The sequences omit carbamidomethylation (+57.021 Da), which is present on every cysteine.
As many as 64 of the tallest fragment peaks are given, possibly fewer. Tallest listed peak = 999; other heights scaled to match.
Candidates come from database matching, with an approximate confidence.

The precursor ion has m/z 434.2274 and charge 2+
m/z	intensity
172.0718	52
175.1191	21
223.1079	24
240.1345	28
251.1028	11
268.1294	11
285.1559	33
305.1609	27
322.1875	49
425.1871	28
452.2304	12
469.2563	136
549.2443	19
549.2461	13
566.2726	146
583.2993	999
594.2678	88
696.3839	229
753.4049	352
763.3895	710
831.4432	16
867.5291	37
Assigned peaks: 583.30 y4, 753.40 y6, 696.38 y5, 566.27 y4-NH3, 469.26 y3, 172.07 b2, 322.19 y2, 285.16 b3, 305.16 y2-NH3, 175.12 y1, 452.23 y3-NH3, 268.13 b3-NH3
Likeliest peptide: NGINFFR - 99%
Calculated mass: 866.4399 Da; Explained intensity: 68%; Order taken from the database: none

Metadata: The biological material was derived from Physcomitrium patens. Proteolytic enzyme: trypsin. MS/MS acquired on LTQ Orbitrap Velos.